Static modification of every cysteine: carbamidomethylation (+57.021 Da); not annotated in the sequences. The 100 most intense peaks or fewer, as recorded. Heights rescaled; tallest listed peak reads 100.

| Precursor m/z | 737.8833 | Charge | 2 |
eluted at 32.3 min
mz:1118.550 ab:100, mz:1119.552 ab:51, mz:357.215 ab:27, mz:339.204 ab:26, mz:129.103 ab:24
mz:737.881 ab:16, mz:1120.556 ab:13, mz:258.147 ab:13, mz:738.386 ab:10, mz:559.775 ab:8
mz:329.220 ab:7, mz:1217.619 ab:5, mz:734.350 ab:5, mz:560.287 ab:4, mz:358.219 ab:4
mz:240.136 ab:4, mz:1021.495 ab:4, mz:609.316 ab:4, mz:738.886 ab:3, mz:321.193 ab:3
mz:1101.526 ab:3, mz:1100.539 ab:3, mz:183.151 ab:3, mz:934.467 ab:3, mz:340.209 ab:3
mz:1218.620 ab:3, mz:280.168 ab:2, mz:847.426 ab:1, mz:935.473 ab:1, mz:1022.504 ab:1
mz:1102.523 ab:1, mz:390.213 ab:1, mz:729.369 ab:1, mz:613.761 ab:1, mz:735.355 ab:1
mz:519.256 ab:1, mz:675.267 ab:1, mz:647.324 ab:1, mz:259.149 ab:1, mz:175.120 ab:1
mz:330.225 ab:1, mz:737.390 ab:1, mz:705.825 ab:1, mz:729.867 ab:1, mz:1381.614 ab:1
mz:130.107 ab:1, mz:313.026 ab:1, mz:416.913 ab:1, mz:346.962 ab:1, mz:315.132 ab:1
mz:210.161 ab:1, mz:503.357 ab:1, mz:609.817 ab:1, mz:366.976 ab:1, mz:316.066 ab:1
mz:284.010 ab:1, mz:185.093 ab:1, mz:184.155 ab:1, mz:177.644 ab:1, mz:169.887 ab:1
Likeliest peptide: (+42.01)-SKVPSSISQEQSR
How sure: 99%
Modified residues: acetylation on the N-terminus; Calculated monoisotopic mass: 1473.7423 Da; Precursor error: +6.6 ppm; Explained intensity: 87%; Cleavages seen: 10 of 12; From protein: CD209 antigen (CD209, Q9NNX6); Position in protein: 61-73; Protein's organism: Homo sapiens; Observed mass: 1473.752 Da
Marked peaks: {"1118.550": "y(10)", "1119.552": "y(10)+i", "357.215": "b(3)", "339.204": "b(3)-H2O", "737.881": "precursor²⁺", "1120.556": "y(10)+2i", "258.147": "b(2)", "738.386": "precursor²⁺+i", "559.775": "y(10)²⁺", "329.220": "a(3)", "1217.619": "y(11)", "734.350": "y(6)", "358.219": "b(3)+i", "240.136": "b(2)-H2O", "1021.495": "y(9)", "609.316": "y(11)²⁺", "738.886": "precursor²⁺+2i", "1101.526": "y(10)-NH3", "1100.539": "y(10)-H2O", "934.467": "y(8)", "340.209": "b(3)-H2O+i", "1218.620": "y(11)+i", "847.426": "y(7)", "935.473": "y(8)+i", "1022.504": "y(9)+i", "1102.523": "y(10)-NH3+i", "390.213": "y(3)", "729.369": "precursor-NH3²⁺", "735.355": "y(6)+i", "519.256": "y(4)", "647.324": "y(5)", "259.149": "b(2)+i", "175.120": "y(1)", "330.225": "a(3)+i", "729.867": "precursor-NH3²⁺+i", "609.817": "y(11)²⁺+i", "185.093": "internal-PS"}

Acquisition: organism=Homo sapiens. MS/MS fragmentation: HCD.